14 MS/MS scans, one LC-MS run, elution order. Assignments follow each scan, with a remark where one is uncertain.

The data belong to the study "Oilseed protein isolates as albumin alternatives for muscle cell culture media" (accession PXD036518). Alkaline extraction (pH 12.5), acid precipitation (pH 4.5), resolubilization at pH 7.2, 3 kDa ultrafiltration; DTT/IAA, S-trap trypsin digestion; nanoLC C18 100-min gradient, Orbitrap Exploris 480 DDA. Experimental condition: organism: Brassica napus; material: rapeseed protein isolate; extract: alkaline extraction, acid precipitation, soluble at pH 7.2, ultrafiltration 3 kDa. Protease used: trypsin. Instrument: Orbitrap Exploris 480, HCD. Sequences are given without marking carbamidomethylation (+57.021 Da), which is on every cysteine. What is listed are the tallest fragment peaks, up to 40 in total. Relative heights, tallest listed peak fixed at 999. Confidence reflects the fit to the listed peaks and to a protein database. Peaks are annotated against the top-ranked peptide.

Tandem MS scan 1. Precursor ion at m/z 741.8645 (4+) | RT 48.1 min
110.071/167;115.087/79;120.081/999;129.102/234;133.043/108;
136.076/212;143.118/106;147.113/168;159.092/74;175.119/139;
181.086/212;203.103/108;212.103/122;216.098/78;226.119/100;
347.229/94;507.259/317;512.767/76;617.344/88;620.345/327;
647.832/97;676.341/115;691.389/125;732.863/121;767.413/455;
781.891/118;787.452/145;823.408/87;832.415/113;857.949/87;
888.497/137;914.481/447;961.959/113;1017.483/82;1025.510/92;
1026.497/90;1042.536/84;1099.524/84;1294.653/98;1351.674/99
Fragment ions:
immonium H: 110.071
immonium F: 120.081
y1-18: 129.102
immonium C(cam): 133.043
y1: 147.113
internal PN: 212.103
internal NT: 216.098
internal AGP: 226.119
y3: 347.229
y4: 507.259
y8-18^2+: 512.767
y5: 620.345
b13^2+: 647.832
b14^2+: 676.341
b7: 691.389
y6: 767.413
b16^2+: 781.891
b8-17: 787.452
b17-18^2+: 823.408
b17^2+: 832.415
y7: 914.481
b20^2+: 961.959
b21-17^2+: 1017.483
y8-17: 1025.510
y8: 1042.536
b22^2+: 1099.524
b13: 1294.653
b14: 1351.674
Ranking:
#1 KHTGPGILSM(+15.99)ANAGPNTN(+0.98)GSQFFICTVK 90%
Formula: C128H202N36O41S2
Precursor error: +0.7 ppm
Backbone bonds with an ion: 12 of 27
Observed mass: 2963.429 Da

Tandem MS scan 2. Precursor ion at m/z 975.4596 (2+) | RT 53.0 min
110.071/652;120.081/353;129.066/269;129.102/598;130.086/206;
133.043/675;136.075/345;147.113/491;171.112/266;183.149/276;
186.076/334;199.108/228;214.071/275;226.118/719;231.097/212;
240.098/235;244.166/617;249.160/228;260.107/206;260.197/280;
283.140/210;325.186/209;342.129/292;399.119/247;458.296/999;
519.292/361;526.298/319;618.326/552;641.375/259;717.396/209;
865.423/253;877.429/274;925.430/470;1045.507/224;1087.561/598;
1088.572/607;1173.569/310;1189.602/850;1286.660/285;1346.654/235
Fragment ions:
immonium F: 120.081
y1-18: 129.102
y1-17: 130.086
immonium Y: 136.075
y1: 147.113
a2: 171.112
b2: 199.108
y2: 244.166
internal PAN: 283.140
internal EN(+0.98)P: 342.129
y5: 526.298
y9: 1045.507
y10: 1173.569
Ranking:
#1 TPNGYMLQQFEN(+0.98)PANPK 45%
#2 TPNGYMLQQ(+0.98)FENPANPK 35%
The peaks do not settle the modification site.
Observed mass: 1948.905 Da

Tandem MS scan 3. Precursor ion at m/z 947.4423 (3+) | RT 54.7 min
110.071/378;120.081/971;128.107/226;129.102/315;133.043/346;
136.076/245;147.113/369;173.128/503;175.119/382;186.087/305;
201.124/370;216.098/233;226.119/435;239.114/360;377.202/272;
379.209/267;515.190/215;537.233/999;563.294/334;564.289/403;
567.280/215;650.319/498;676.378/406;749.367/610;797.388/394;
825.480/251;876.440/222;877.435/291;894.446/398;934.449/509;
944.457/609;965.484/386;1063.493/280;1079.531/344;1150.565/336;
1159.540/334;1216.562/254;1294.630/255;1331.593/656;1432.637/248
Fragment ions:
immonium H: 110.071
immonium F: 120.081
y1-18: 129.102
immonium C(cam): 133.043
y1: 147.113
internal LS-28: 173.128
internal AN: 186.087
internal LS: 201.124
internal NT: 216.098
b2: 239.114
y3: 377.202
y4: 537.233
b6: 563.294
b12-17^2+: 567.280
y5: 650.319
b7: 676.378
y6: 797.388
b9-18: 876.440
b9: 894.446
y7: 944.457
b10: 965.484
b11: 1079.531
b12: 1150.565
y9: 1159.540
y10: 1216.562
b14: 1294.630
y11: 1331.593
y12: 1432.637
Ranking:
#1 HTGPGILSMANAGSNTN(+0.98)GSQFFICTEK 85%
Formula: C120H186N34O42S2
Precursor error: +5.1 ppm
Backbone bonds with an ion: 18 of 26
Observed mass: 2839.305 Da

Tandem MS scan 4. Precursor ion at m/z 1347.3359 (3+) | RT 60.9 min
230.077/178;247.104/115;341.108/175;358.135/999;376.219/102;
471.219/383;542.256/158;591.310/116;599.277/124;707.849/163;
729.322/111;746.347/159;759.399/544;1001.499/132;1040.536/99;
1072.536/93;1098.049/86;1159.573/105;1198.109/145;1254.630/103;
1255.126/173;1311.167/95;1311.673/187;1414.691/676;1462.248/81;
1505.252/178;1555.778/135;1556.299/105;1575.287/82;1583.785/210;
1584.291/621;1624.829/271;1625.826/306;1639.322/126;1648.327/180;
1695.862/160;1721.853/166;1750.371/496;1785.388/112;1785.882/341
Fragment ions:
b2: 230.077
b3-17: 341.108
b3: 358.135
y4: 376.219
b4: 471.219
b5: 542.256
y7: 591.310
b6: 599.277
y17^2+: 707.849
b7-17: 729.322
b7: 746.347
y9: 759.399
y12: 1001.499
y13: 1072.536
y14: 1159.573
y27^2+: 1254.630
y27^2+ M+1: 1255.126
y28^2+: 1311.167
y28^2+ M+1: 1311.673
y17: 1414.691
y34-17^2+: 1575.287
y34^2+: 1583.785
y34^2+ M+1: 1584.291
y19: 1624.829
y19 M+1: 1625.826
y20: 1695.862
y38^2+: 1785.388
y38^2+ M+1: 1785.882
Ranking:
#1 DNQIAGFQGTSSNVLNSIDVHFAPIPSASAGGQPAGSAASAK 90%
Formula: C173H271N51O61
Precursor error: +4.6 ppm
Backbone bonds with an ion: 18 of 41
Observed mass: 4038.986 Da

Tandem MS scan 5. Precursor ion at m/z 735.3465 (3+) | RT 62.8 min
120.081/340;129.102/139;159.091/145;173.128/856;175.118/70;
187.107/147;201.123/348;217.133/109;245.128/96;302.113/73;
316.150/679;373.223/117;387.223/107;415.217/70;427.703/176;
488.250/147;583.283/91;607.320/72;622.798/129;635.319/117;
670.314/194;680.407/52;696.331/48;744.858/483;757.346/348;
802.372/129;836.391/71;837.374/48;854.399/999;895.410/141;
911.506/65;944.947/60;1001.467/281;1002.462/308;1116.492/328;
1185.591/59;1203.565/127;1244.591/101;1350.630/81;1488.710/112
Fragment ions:
immonium F: 120.081
immonium W: 159.091
a2: 173.128
y1: 175.118
b2: 201.123
internal PF-28: 217.133
internal PF: 245.128
internal WD: 302.113
b3: 316.150
internal PFK: 373.223
a4: 387.223
b4: 415.217
y8^2+: 427.703
internal DPFK: 488.250
y5: 583.283
y11^2+: 622.798
internal PFKDF: 635.319
y6: 670.314
y12^2+: 696.331
y13^2+: 744.858
y7: 757.346
y14^2+: 802.372
y8-18: 836.391
y8-17: 837.374
y8: 854.399
y15^2+: 895.410
y16^2+: 944.947
y9: 1001.467
y17^2+: 1002.462
y10: 1116.492
b10: 1203.565
y11: 1244.591
b11: 1350.630
y13: 1488.710
Ranking:
#1 SLDVWDPFKDFPSSSSFSR 99%
Formula: C101H142N24O32
Precursor error: -2.1 ppm
Backbone bonds with an ion: 14 of 18
Observed mass: 2203.018 Da

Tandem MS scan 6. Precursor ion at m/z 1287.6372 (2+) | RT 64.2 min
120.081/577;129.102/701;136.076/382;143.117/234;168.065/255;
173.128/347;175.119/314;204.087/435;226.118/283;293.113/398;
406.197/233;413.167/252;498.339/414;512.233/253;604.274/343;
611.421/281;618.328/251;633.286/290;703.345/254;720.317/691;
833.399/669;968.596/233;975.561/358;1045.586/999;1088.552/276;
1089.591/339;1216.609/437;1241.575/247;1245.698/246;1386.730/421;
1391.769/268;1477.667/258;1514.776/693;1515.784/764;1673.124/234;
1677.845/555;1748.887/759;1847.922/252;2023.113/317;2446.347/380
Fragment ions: none
Ranking: none found
Observed mass: 2573.260 Da

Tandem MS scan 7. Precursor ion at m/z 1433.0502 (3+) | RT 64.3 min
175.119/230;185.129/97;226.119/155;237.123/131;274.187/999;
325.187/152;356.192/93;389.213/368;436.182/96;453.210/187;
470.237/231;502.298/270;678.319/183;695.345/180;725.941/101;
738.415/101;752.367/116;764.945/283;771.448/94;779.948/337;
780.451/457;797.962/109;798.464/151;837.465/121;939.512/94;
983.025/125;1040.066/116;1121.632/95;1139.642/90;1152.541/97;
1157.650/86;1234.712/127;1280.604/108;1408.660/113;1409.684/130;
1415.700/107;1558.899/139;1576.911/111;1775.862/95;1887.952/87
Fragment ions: none
Ranking: none found
Observed mass: 4296.129 Da

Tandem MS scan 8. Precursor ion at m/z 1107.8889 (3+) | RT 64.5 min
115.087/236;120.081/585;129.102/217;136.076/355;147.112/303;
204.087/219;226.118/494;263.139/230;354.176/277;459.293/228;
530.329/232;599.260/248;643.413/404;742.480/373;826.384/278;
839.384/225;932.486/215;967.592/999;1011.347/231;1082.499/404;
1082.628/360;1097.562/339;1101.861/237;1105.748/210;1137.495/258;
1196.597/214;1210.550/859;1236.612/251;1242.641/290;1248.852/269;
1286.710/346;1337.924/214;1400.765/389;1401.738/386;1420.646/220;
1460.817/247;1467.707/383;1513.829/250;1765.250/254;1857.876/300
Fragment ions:
immonium F: 120.081
y1-18: 129.102
y1: 147.112
b2: 226.118
internal PQQ: 354.176
y4: 459.293
y5: 530.329
internal PQQNM: 599.260
y6: 643.413
y7: 742.480
b9: 826.384
y9: 967.592
b11: 1082.499
y10: 1082.628
b12: 1210.550
y12: 1286.710
y14: 1513.829
Ranking:
#1 PQGGFGGPQQQQPQQNMLNGFDPQVLAQALK 90%
Formula: C145H225N43O45S
Precursor error: +2.7 ppm
Backbone bonds with an ion: 13 of 30
Observed mass: 3320.645 Da

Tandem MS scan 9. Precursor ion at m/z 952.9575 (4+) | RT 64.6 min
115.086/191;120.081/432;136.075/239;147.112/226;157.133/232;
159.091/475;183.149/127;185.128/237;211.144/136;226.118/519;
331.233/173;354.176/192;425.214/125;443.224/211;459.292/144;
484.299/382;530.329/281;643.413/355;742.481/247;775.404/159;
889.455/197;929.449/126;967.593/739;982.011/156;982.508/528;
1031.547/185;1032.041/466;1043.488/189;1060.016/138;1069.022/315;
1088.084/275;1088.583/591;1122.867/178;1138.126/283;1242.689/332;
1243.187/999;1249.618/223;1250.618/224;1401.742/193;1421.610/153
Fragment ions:
immonium F: 120.081
y1: 147.112
a2: 157.133
b2: 185.128
y3: 331.233
internal PQQ: 354.176
y4: 459.292
y9^2+: 484.299
y5: 530.329
y6: 643.413
y7: 742.481
y9: 967.593
y13: 1401.742
Ranking:
#1 LAGN(+0.98)NPQGGFGGPQQQQPQQNM(+15.99)LN(+0.98)GFDPQVLAQALK 15%
#2 LAGNNPQGGFGGPQQQQPQQN(+0.98)M(+15.99)LN(+0.98)GFDPQVLAQALK 10%
#3 LAGNN(+0.98)PQGGFGGPQQQQPQQNM(+15.99)LN(+0.98)GFDPQVLAQALK 10%
#4 LAGNNPQ(+0.98)GGFGGPQQQQPQQNM(+15.99)LN(+0.98)GFDPQVLAQALK 5%
The peaks do not settle the modification site.
Observed mass: 3807.801 Da

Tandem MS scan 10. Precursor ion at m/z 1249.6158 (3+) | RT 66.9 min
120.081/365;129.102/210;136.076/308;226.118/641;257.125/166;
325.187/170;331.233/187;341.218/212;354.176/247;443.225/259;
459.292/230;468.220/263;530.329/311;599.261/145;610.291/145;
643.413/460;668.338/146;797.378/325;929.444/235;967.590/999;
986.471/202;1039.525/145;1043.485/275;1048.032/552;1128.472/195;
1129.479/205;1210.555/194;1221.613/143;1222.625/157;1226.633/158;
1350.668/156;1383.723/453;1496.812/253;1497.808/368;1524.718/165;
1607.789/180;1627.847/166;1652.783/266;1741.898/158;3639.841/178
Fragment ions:
immonium F: 120.081
y1-18: 129.102
internal PQ: 226.118
internal QQ: 257.125
internal PQV: 325.187
y3: 331.233
internal QVL: 341.218
internal PQQ: 354.176
b5: 443.225
y4: 459.292
internal PQQN: 468.220
y5: 530.329
internal PQQNM: 599.261
internal PQQQQ: 610.291
y6: 643.413
b7: 668.338
b10: 929.444
y9: 967.590
b11: 986.471
y19-17^2+: 1039.525
b12: 1043.485
y19^2+: 1048.032
y13: 1383.723
y14: 1496.812
y14 M+1: 1497.808
b16: 1524.718
y15: 1627.847
b17: 1652.783
y16: 1741.898
Ranking:
#1 LAGSNPQGGFGGPQQQQPQQNMLN(-17.03)GFDPQVLAQALK 35%
Observed mass: 3745.826 Da

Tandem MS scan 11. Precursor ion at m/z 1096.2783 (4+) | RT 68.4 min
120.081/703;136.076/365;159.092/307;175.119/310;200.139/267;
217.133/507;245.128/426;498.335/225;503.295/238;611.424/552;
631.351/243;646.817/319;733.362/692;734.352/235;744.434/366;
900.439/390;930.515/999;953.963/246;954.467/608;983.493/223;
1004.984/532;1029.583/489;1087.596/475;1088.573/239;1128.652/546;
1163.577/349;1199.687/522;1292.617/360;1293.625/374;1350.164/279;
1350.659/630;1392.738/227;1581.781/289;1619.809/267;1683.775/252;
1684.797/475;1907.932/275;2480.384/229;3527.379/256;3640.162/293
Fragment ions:
immonium W: 159.092
y1: 175.119
y4: 503.295
y5: 631.351
y6: 744.434
y7: 930.515
y8: 1029.583
y9: 1128.652
y10: 1199.687
y13: 1619.809
Ranking:
#1 GVSM(+15.99)GIESVVDKENAKLSNGVGDAACSACEMAVVWIQSQLR 90%
Formula: C182H301N53O64S4
Precursor error: +0.7 ppm
Backbone bonds with an ion: 9 of 40
Observed mass: 4381.084 Da

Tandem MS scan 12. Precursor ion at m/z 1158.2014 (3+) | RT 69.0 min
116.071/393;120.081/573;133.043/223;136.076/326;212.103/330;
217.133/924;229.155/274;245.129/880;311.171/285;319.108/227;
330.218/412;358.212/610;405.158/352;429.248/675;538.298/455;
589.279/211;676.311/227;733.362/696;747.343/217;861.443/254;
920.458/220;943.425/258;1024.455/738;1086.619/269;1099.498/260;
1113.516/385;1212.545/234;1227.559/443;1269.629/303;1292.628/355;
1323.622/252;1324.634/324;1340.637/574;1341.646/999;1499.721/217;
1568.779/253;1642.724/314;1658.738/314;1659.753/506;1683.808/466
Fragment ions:
immonium F: 120.081
immonium Y: 136.076
internal N(+0.98)TTS: 405.158
b6: 733.362
y10: 1024.455
y12: 1212.545
b11: 1292.628
b13: 1568.779
y30^2+: 1658.738
b14: 1683.808
Ranking:
#1 RTNVFDPFSLDLYDPFEGFSTPSGMTN(+0.98)TTSK 25%
Observed mass: 3471.582 Da

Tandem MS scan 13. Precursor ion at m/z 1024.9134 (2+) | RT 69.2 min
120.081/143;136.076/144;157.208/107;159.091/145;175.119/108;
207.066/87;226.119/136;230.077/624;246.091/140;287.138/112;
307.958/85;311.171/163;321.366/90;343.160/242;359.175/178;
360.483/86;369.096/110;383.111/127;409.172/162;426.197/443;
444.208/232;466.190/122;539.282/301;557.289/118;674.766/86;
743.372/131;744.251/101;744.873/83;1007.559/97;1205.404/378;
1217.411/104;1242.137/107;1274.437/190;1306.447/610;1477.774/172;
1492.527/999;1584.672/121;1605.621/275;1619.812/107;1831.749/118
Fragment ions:
immonium W: 159.091
b2: 230.077
b3: 343.160
b4-18: 426.197
b4: 444.208
b5-18: 539.282
b5: 557.289
b6: 743.372
y6: 744.251
y10: 1205.404
y11: 1306.447
y12: 1492.527
b13: 1584.672
y13: 1605.621
Ranking:
#1 DNLTLWTSDMQEQMDEA with a sodium ion in place of a proton (+21.982 Da) (unlocalised) 90%
Observed mass: 2047.812 Da

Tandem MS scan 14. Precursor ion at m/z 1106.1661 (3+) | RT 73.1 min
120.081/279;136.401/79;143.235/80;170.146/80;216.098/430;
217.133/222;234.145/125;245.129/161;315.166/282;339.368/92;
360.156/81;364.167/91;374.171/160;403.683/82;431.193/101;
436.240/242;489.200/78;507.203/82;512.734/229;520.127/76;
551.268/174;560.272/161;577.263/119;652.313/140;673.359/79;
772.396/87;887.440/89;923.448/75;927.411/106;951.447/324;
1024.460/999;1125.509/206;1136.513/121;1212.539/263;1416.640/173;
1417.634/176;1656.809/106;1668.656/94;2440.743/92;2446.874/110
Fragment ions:
immonium F: 120.081
b2: 216.098
internal PF-28: 217.133
y2: 234.145
internal PF: 245.129
b3: 315.166
internal FDP: 360.156
internal PFE: 374.171
internal PFEG: 431.193
y4: 436.240
internal DPFE: 489.200
y10^2+: 512.734
y5: 551.268
internal PFSLD: 560.272
b5: 577.263
y6: 652.313
internal PFSLDL: 673.359
y9: 927.411
y10: 1024.460
y11: 1125.509
y12: 1212.539
y14: 1416.640
y14 M+1: 1417.634
Ranking:
#1 TNVFDPFSLDLYDPFEGFSTPSGMTN(+0.98)TTSK 90%
Formula: C149H214N32O52S
Precursor error: -1.2 ppm
Backbone bonds with an ion: 12 of 29
Observed mass: 3315.476 Da